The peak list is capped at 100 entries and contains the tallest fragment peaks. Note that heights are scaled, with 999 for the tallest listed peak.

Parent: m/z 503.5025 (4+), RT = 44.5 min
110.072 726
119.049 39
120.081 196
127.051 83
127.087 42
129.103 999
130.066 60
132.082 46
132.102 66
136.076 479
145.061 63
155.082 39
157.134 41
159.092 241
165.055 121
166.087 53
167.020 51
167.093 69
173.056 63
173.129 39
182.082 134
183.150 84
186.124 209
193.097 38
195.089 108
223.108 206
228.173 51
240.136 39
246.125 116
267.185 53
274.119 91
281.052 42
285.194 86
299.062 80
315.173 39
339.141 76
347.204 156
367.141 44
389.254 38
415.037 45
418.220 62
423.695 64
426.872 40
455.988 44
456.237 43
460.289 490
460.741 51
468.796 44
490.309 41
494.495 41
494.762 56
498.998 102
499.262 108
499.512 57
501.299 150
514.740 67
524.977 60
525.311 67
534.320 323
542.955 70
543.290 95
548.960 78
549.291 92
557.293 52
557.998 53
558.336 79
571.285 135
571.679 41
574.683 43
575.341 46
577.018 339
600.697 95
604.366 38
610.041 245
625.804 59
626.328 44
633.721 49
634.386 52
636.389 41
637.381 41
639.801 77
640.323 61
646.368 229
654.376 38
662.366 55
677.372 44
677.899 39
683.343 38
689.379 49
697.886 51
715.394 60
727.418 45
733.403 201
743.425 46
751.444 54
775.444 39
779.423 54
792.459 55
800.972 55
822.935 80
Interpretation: GDGHSYSPRAIHSWLTRA (0.99)
Mods: none
Calculated monoisotopic mass: 2009.9820 Da
Mass error: -0.6 ppm
Intensity explained: 35%
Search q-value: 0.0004
From protein: Proteasome subunit beta type-4 (PSMB4, P28070)
Position in protein: 123-140
Protein's organism: Homo sapiens
Measured neutral mass: 2009.981 Da
Fragment ions: 110.072 = immonium H, 136.076 = immonium Y, 145.061 = a2, 159.092 = immonium W, 173.056 = b2, 315.173 = y5-NH3^2, 339.141 = a4, 347.204 = y3, 367.141 = b4, 426.872 = b12^3, 460.289 = y4, 498.998 = precursor-H2O^4, 548.960 = y14^3, 549.291 = y14^3 isotope, 575.341 = internal PRAIH, 639.801 = b12^2, 646.368 = y5, 654.376 = y11^2, 689.379 = y12-NH3^2, 697.886 = y12^2, 715.394 = y6-H2O, 733.403 = y6, 779.423 = y13^2, 822.935 = y14^2

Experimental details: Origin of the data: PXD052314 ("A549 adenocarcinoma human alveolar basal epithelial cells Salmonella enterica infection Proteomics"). The study's record names Escherichia coli and Homo sapiens. No enzymatic digestion preceded the measurement of these peptides. Spectra were recorded on Orbitrap Exploris 480 using HCD fragmentation.